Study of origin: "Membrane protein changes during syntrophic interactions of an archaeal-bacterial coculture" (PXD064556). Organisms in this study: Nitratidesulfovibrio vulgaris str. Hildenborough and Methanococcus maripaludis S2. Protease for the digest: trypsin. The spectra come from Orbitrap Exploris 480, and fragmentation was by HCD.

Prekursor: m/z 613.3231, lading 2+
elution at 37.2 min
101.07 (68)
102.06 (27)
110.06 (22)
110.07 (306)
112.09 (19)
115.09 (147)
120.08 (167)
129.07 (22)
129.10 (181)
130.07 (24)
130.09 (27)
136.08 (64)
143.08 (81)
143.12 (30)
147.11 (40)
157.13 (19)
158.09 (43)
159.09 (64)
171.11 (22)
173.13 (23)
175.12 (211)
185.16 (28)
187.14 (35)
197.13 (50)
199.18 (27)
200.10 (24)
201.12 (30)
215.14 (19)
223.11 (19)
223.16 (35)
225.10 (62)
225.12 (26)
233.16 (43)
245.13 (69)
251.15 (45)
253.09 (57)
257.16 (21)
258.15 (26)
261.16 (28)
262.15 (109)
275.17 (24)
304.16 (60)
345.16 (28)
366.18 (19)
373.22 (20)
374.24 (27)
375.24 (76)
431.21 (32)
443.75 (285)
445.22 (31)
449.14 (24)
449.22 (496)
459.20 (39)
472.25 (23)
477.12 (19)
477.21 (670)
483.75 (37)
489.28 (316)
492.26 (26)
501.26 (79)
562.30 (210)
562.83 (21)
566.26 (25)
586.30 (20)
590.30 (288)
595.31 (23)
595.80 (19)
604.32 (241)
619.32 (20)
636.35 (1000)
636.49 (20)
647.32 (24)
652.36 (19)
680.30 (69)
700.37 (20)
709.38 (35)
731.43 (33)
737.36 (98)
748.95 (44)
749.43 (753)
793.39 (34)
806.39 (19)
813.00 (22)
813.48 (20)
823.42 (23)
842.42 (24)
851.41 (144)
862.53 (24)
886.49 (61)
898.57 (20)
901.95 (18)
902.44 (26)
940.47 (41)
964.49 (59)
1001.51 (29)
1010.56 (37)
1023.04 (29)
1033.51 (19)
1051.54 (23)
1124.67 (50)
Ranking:
  (pyro)-QLDHLFNISR (almost certain, 99%)
Precursor mass error: +5.3 ppm
Explained intensity: 75%
Bonds covered: 8 of 9
Protein: Formate acetyltransferase, putative (DVU_2272, Q729S7)
Location: 522-531
Organism: Nitratidesulfovibrio vulgaris
Ions assigned: 101.07 Q immonium, 110.07 H immonium, 112.09 R-NH3 immonium, 120.08 F immonium, 158.09 y1-NH3, 173.13 int(IS-CO), 175.12 y1, 197.13 a2, 201.12 int(IS), 223.16 int(HL-CO), 225.10 int(DH-CO), 225.12 b2, 233.16 int(LF-CO), 245.13 y2-NH3, 251.15 int(HL), 253.09 int(DH), 261.16 int(LF), 262.15 y2, 366.18 int(LDH), 443.75 y7²⁺, 449.22 a4, 459.20 b4-H2O, 472.25 y4-NH3, 477.21 b4, 489.28 y4, 492.26 y8-H2O²⁺, 501.26 y8²⁺, 562.30 a5, 590.30 b5, 604.32 prec-H2O²⁺, 619.32 y5-NH3, 636.35 y5, 737.36 b6, 749.43 y6, 823.42 a7, 851.41 b7, 886.49 y7, 964.49 b8, 1001.51 y8, 1033.51 b9-H2O
Further peaks fit a co-eluting peptide: AAGATGWIVKPFKPEQLLAVVQK (4+), giving 143.08 b2, 147.11 y1, 200.10 b3, 275.17 y2, 374.24 y3, 898.57 y8, 1124.67 y10